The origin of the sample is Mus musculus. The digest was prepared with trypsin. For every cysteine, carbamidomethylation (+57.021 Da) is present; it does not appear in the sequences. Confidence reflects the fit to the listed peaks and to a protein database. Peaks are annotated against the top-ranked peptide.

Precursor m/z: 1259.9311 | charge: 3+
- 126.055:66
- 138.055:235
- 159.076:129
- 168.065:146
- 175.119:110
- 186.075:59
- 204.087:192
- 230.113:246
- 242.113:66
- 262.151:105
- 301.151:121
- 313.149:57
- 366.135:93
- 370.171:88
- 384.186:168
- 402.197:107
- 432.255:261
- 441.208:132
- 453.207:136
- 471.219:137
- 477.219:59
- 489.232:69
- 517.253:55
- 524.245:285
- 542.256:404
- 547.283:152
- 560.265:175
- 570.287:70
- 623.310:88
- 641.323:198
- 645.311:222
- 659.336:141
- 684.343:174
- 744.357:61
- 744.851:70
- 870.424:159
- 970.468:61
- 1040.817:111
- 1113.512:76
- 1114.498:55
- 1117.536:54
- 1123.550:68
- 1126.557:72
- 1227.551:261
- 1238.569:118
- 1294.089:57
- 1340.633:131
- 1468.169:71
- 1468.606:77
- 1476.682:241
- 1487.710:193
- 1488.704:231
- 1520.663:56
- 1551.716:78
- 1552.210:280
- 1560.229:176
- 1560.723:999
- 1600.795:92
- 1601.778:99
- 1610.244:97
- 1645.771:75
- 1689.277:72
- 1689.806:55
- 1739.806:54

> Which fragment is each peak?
[(159.076, "b2"), (175.119, "y1"), (230.113, "b3"), (262.151, "y2"), (301.151, "b4"), (384.186, "b5-H2O"), (402.197, "b5"), (432.255, "y4"), (471.219, "b6-H2O"), (477.219, "internal PNHQ"), (489.232, "b6"), (517.253, "internal PAPNH"), (542.256, "b7-H2O"), (547.283, "y5"), (560.265, "b7"), (641.323, "b8-H2O"), (645.311, "internal PAPNHQ"), (659.336, "b8"), (684.343, "y6"), (744.357, "y12++"), (870.424, "y7"), (1113.512, "y9"), (1227.551, "y10"), (1340.633, "y11"), (1487.710, "y12"), (1488.704, "y12 isotope"), (1551.716, "y26-NH3++"), (1560.229, "y26++"), (1600.795, "y13")]

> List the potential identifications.
SAAATSAVPAPNHQPEVFCNQIFINNEWHDAVSR
Conf.: very strong, 99%

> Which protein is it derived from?
Aldehyde dehydrogenase, mitochondrial (Aldh2, P47738), residues 20 to 53.